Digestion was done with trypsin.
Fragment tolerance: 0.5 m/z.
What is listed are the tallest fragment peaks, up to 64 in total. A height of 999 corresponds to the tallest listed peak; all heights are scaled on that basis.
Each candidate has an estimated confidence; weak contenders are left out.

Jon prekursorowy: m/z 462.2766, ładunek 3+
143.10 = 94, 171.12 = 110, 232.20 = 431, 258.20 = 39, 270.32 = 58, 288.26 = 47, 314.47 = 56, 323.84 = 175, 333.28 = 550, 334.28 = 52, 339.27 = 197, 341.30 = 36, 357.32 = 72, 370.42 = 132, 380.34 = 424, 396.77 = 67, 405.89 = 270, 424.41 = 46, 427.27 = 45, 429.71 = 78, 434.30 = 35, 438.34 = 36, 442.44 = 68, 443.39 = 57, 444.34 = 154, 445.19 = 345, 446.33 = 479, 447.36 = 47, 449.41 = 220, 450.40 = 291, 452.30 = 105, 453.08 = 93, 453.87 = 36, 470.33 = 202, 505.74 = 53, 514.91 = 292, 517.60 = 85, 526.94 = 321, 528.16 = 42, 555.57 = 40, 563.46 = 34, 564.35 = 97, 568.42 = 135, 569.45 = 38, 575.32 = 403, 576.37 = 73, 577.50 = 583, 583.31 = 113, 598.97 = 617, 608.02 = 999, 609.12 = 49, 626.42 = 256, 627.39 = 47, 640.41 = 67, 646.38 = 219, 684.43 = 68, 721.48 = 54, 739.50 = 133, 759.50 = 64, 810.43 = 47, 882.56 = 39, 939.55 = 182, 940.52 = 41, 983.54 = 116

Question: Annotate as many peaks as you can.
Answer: 232.20 y2 +GR; 333.28 y3 +T; 446.33 y4 +L; 575.32 y5 +E; 288.26 y5(2+); 646.38 y6 +A; 323.84 y6(2+); 759.50 y7 +L; 380.34 y7(2+); 429.71 y8(2+) +V; 514.91 y10(2+) +LG; 564.35 y11(2+) +V; 608.02 y12(2+) +S; 171.12 b2 +GI; 258.20 b3 +S; 357.32 b4 +V; 470.33 b5 +L; 626.42 b7 +GV; 739.50 b8 +L; 370.42 b8(2+); 810.43 b9 +A; 405.89 b9(2+); 939.55 b10 +E; 526.94 b11(2+) +L; 577.50 b12(2+) +T; 449.41 y9-H2O(2+); 598.97 y12-H2O(2+); 339.27 b4-H2O; 452.30 b5-H2O; 721.48 b8-H2O; 396.77 b9-H2O(2+); 568.42 b12-H2O(2+); 143.10 a2; 447.36 y4+i; 576.37 y5+i; 627.39 b7+i; 940.52 b10+i

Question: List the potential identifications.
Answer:
- GISVLGVLAELTGR (confident, 99%)

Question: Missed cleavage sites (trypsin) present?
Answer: Count: 0.